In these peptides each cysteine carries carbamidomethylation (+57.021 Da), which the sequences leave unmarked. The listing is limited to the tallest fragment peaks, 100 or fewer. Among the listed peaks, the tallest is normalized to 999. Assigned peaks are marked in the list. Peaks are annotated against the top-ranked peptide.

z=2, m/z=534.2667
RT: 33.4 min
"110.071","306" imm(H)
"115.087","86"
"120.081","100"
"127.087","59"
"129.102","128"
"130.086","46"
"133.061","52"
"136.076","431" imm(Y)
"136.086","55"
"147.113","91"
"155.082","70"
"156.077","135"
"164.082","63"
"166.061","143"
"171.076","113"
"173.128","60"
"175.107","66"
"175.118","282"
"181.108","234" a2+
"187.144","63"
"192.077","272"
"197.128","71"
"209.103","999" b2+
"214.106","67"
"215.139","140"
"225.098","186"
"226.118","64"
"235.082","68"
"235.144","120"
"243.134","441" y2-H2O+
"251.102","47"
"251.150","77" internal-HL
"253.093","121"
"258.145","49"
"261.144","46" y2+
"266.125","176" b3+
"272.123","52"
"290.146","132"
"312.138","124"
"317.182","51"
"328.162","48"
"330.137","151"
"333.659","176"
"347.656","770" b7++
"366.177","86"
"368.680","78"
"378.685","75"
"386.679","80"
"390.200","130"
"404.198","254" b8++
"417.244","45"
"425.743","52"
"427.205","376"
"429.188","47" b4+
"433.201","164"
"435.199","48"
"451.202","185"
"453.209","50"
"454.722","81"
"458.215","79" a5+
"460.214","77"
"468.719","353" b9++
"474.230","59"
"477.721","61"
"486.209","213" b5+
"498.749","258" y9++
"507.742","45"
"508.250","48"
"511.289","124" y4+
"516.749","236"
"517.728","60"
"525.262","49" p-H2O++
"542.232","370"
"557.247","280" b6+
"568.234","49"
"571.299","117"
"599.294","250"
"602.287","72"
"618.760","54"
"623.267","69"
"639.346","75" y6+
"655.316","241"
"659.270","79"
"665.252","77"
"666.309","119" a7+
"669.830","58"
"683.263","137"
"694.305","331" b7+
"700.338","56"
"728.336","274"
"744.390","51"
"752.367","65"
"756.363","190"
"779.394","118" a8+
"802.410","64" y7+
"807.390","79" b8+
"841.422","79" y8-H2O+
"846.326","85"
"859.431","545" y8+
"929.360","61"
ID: AHGYGAHLEL (prob. 0.99)
PTMs: none; Calculated mass: 1066.5196 Da; Error: -0.7 ppm; Intensity explained: 45%; Bond coverage: 9 of 9; Peptide ends: one end was not made by the enzyme; Order not shown by the fragments: none

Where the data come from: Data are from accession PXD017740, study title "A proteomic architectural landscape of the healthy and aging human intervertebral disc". Origin (species): Homo sapiens. Sample details: material: intervertebral disc; extract: 4M guanidine hydrochloride extract, tryptic peptides; fraction: high pH reversed-phase fraction 2. Digested with trypsin. The instrument was Orbitrap Fusion Lumos, and the fragmentation method was HCD.